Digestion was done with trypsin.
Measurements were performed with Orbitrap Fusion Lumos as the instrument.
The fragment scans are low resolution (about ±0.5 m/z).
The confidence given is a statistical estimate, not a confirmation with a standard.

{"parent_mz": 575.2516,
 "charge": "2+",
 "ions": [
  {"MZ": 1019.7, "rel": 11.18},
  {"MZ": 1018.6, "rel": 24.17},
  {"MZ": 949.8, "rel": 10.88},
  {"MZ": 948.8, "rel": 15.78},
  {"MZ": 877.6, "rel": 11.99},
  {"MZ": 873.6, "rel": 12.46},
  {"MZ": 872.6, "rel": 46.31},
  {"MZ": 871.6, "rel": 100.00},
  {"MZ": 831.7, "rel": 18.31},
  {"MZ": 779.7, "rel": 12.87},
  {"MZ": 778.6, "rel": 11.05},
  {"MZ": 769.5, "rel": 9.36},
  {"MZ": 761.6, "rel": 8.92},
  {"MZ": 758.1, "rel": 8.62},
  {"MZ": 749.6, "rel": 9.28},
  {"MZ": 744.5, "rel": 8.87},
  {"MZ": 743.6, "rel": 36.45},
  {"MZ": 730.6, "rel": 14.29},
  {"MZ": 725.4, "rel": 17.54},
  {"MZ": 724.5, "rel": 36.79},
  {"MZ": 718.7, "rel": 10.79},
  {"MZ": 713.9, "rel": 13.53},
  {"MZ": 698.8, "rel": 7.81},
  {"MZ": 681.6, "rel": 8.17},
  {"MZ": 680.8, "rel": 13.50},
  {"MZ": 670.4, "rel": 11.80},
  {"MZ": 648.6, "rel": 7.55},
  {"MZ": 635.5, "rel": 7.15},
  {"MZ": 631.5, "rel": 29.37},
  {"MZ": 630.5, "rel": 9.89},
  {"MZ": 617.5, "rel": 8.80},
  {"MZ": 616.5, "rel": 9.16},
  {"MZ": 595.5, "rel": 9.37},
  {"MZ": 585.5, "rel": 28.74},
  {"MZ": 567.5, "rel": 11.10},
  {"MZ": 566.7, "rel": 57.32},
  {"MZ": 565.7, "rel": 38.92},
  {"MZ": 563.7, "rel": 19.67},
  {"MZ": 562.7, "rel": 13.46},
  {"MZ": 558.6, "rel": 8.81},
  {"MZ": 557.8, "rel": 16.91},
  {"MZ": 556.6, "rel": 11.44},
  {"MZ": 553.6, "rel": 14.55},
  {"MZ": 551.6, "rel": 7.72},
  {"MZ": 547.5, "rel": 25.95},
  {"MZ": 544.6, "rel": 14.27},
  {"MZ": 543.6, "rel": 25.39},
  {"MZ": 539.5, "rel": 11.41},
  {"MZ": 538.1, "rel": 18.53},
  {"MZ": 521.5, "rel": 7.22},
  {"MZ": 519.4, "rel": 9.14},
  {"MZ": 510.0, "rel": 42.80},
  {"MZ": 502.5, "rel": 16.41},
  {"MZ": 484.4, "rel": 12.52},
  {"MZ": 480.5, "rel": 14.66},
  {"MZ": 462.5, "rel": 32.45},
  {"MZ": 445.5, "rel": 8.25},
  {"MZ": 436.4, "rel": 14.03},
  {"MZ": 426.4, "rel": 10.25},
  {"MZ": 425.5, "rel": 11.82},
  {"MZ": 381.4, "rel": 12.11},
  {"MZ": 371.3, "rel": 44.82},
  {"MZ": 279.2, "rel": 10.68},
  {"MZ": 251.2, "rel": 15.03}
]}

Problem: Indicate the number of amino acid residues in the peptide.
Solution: 9 residues long.

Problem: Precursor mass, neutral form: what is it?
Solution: The m/z less the proton mass (1.00728), all multiplied by 2, is 1148.489 Da.

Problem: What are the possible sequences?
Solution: MFM[Oxidation]EDVSFK
Confidence: 99%

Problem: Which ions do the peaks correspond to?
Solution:
  251.2 a2
  279.2 b2
  381.4 y3
  436.4 y7(2+)
  480.5 y4
  510.0 y8(2+)
  566.7 p-H2O(2+)
  595.5 y5
  670.4 b5
  724.5 y6
  725.4 y6 M+1
  769.5 b6
  871.6 y7
  872.6 y7 M+1
  1018.6 y8
  1019.7 y8 M+1

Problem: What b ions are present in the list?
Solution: b2, b5 and b6.